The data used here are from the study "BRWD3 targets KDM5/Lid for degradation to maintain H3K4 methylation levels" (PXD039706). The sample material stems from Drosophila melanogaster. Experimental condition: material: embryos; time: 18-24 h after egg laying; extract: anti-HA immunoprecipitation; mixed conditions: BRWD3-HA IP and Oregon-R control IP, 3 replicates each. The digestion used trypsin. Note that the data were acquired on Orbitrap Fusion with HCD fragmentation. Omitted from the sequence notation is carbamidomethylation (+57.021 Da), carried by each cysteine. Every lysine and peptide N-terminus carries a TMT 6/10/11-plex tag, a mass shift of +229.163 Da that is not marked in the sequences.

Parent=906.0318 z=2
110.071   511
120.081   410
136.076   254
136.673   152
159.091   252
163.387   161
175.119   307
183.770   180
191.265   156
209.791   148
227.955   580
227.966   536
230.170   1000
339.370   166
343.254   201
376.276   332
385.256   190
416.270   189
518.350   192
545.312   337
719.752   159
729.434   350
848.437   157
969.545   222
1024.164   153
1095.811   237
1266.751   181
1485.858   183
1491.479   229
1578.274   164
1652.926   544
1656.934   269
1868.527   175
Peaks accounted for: 175.119 is y1 +R | 385.256 is y3 +PL | 969.545 is y9 | 1266.751 is y12 +ALL | 416.270 is b2 +SV | 545.312 is b3 +E | 729.434 is b5 +AL | 230.170 is intact tag
Peptide candidates:
1. SVEALLSALQNAPLR | fairly confident, 90%
PTMs: only the fixed ones | Elemental formula: C77[13C]4H140N21[15N]O24 | Calculated mass: 1810.0515 Da | Mass error: -1.4 ppm | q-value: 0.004 | Protein match: Actin-related protein 2/3 complex subunit 5 (Arpc5, Q9VQD8) | Observed mass: 1810.049 Da